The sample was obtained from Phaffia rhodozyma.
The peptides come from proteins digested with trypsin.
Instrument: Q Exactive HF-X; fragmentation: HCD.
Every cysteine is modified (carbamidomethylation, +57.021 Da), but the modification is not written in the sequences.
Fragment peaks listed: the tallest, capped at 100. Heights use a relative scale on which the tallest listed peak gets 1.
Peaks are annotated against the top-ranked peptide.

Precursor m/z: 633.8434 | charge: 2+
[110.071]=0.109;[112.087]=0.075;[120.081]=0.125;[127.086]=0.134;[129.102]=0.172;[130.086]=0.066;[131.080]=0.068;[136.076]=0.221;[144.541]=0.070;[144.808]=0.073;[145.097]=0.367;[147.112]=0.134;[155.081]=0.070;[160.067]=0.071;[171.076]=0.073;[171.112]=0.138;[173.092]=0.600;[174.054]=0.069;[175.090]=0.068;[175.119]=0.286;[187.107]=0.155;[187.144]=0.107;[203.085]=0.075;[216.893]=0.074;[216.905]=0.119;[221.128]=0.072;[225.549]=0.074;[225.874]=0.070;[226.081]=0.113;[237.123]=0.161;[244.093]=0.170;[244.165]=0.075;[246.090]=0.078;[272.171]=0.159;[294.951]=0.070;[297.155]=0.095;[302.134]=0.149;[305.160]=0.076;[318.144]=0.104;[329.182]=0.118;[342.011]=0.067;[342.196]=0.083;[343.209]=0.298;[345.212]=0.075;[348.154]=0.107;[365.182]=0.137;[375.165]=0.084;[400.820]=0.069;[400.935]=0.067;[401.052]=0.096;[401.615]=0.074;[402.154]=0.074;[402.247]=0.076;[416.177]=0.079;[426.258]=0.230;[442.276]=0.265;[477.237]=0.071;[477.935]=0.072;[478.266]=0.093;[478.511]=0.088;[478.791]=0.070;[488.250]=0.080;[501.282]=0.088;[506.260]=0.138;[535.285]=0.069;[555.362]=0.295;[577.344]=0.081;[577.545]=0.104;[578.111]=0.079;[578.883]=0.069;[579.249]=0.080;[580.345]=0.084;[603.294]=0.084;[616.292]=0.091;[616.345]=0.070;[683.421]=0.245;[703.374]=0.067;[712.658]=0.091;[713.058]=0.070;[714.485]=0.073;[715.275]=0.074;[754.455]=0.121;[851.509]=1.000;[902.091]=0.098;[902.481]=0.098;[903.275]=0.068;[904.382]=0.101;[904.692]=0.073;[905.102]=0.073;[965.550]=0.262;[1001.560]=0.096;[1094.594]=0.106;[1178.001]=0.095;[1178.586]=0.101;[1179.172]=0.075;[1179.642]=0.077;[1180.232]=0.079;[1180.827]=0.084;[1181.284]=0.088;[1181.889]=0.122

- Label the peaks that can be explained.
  {"112.087": "immonium R-NH3", "145.097": "a2", "155.081": "b2-H2O", "173.092": "b2", "175.119": "y1", "272.171": "y2", "297.155": "internal-PAQ", "302.134": "b3", "343.209": "y3", "416.177": "b4", "426.258": "y8 2+", "442.276": "y4", "555.362": "y5", "580.345": "internal-PAQIVA", "683.421": "y6", "754.455": "y7", "851.509": "y8", "965.550": "y9", "1094.594": "y10"}

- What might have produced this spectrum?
  1) TAENPAQIVAPR (99%)